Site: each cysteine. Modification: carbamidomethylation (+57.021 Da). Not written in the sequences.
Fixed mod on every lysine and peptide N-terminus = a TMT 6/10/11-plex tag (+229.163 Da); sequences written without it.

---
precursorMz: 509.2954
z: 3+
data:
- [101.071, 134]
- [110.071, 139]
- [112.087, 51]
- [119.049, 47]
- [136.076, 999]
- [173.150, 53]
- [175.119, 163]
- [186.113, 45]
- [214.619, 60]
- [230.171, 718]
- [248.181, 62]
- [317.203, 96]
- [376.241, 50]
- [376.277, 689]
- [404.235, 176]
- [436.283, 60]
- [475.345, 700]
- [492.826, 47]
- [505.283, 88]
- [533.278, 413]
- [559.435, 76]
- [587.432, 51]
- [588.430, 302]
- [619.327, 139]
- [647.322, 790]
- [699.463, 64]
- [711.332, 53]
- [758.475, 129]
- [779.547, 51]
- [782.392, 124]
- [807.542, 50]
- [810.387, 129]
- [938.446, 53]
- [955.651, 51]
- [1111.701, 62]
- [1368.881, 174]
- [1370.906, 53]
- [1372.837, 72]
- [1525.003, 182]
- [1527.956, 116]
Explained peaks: 101.071 Q immonium; 136.076 Y immonium; 230.171 tag ion; 317.203 b1; 376.241 a2; 376.277 y1; 404.235 b2; 475.345 y2; 505.283 a3; 533.278 b3; 588.430 y3; 619.327 a4; 647.322 b4; 699.463 y4-NH3; 782.392 a5; 810.387 b5; 938.446 b6
Peptide call: SSENYQIVK (confidence 0.90)
PTMs: only the fixed ones
Chemical formula: C62[13C]8H114N14[15N]2O21
Precursor mass error: +5.9 ppm
Matched intensity: 75%
Bonds covered: 8 of 8
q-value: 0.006
Species: Homo sapiens
Stretches of unproven order: none

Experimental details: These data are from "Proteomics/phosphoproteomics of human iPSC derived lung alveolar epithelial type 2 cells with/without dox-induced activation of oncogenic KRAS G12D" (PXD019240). Organism of origin: Homo sapiens. Experimental condition: strain: iPSC line with NKX2-1 GFP and SFTPC tdTomato reporters; material: iPSC-derived alveolar epithelial type 2 cells; genotype: doxycycline-inducible KRAS G12D in AAVS1; extract: whole proteome; tmt mix: doxycycline vs vehicle. Proteins were digested with trypsin. Measured on Q Exactive HF-X. Fragment m/z values are singly charged equivalents where a charge could be assigned, and as recorded otherwise.